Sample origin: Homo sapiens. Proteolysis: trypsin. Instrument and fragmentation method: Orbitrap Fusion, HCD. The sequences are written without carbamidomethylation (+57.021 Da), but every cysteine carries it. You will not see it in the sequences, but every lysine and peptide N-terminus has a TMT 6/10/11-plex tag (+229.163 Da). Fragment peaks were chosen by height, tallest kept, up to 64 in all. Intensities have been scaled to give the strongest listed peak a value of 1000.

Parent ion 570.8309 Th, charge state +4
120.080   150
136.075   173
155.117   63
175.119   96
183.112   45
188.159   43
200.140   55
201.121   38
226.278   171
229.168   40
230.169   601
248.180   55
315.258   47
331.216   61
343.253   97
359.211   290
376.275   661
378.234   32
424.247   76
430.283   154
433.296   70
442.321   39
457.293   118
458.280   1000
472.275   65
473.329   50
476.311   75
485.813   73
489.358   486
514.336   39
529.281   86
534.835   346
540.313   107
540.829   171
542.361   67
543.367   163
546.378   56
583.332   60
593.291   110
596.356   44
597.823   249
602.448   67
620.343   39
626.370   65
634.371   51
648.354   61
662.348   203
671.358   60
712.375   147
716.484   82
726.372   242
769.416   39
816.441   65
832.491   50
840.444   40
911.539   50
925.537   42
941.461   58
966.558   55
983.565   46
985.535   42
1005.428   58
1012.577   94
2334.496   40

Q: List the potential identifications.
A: EAYEKDEQINLLK
Assignment confidence: 0.99

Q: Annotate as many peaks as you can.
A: 376.275 is y1, 489.358 is y2, 602.448 is y3, 716.484 is y4, 359.211 is b1, 540.313 is b5(2+), 597.823 is b6(2+), 662.348 is b7(2+), 726.372 is b8(2+), 534.835 is y7-H2O(2+), 331.216 is a1, 136.075 is Y immonium, 230.169 is cleaved tag